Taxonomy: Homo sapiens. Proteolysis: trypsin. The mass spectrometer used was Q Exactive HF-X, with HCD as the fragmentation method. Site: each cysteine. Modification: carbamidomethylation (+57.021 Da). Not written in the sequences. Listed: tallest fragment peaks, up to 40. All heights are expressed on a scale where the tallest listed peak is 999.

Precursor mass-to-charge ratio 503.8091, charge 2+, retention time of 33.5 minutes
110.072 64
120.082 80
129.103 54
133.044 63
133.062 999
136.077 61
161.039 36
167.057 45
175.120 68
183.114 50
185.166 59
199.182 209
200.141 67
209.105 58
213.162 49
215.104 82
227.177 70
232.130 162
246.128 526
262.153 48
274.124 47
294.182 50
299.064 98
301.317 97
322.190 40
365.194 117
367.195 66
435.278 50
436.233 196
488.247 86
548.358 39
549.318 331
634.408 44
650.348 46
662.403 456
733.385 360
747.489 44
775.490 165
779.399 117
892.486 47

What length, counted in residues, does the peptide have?
Residues: 9.

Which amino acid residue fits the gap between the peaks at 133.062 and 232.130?
The interval measures 99.068 and matches valine (V), residue mass 99.068.

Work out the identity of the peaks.
133.062 = y(1) +N | 232.130 = y(2) +V | 365.194 = b(3) +NLH | 436.233 = b(4) +A | 549.318 = b(5) +L | 662.403 = b(6) +I | 775.490 = b(7) +L | 215.104 = y(2)-NH3 | 200.141 = a(2) | 634.408 = a(6) | 747.489 = a(7) | 185.166 = internal-LV-CO | 199.182 = internal-LI-CO | 209.105 = internal-HA | 213.162 = internal-LV | 227.177 = internal-LI | 322.190 = internal-LHA | 110.072 = H immonium

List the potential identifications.
NLHALILVN 99%

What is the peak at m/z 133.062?
m/z 133.062 = y(1); the last residue (N), charge 1+.

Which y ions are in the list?
y1 and y2.

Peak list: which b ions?
b3, b4, b5, b6 and b7.

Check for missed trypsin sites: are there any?
It has none.